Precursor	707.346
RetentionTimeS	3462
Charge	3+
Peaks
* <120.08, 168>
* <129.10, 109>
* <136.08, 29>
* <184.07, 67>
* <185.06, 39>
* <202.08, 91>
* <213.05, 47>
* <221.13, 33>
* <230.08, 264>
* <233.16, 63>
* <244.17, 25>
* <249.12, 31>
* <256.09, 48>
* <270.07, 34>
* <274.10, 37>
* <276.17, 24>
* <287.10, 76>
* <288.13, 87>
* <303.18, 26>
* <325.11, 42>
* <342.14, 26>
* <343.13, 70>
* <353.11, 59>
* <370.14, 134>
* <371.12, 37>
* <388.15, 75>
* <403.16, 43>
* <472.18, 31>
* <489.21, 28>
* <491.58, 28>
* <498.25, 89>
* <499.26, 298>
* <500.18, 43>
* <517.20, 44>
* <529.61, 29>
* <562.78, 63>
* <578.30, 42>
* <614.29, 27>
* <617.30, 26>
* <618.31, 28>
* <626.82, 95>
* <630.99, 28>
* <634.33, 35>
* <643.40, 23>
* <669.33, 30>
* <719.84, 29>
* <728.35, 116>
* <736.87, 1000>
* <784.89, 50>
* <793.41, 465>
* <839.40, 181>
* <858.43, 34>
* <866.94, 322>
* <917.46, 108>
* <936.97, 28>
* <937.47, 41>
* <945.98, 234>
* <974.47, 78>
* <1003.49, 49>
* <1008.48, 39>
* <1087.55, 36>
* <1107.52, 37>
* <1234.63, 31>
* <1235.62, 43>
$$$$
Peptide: NDGTFIGYKERPQDVD(-18.01)QR
Estimated probability: 85%
Alternatives: none of these (15%)
Mods: dehydration on D16; Chemical formula: C91H138N28O31; Calculated monoisotopic mass: 2119.0083 Da; Matched intensity: 80%; Cleavages seen: 13 of 17; Species: Homo sapiens
Marked peaks:
mz,ion
736.87,y12++
793.41,y13++
866.94,y14++
499.26,y4+
230.08,b2+
945.98,y16++
839.40,y7+
120.08,Imm-F
370.14,b4-H2O+
728.35,y12-NH3++
917.46,y15++
626.82,y10++
202.08,a2+
498.25,y8++
287.10,b3+
388.15,b4+
562.78,y9++
784.89,y13-NH3++
1003.49,y17++
256.09,DGT-H2O internal
213.05,b2-NH3+
517.20,b5-H2O+
1235.62,y10-NH3+
937.47,y16-NH3++
371.12,b4-NH3+
274.10,DGT internal
1107.52,b10-H2O+
270.07,b3-NH3+
858.43,y14-NH3++
221.13,TF-CO internal
249.12,TF internal
1234.63,y10-H2O+
669.33,y17+++
136.08,Imm-Y
936.97,y16-H2O++
618.31,y10-NH3++
614.29,y5+
303.18,y2+

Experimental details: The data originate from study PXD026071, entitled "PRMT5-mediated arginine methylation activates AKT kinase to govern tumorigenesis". The origin of the sample is Homo sapiens. Recorded for this sample: strain: HEK293T; material: cells; genotype: HA-AKT1 overexpression; time: 48 h post transfection; extract: HA immunoprecipitation, AKT1 gel band. Proteins were cut into peptides with trypsin. Fragmentation was carried out by HCD, with Orbitrap Fusion Lumos as the instrument.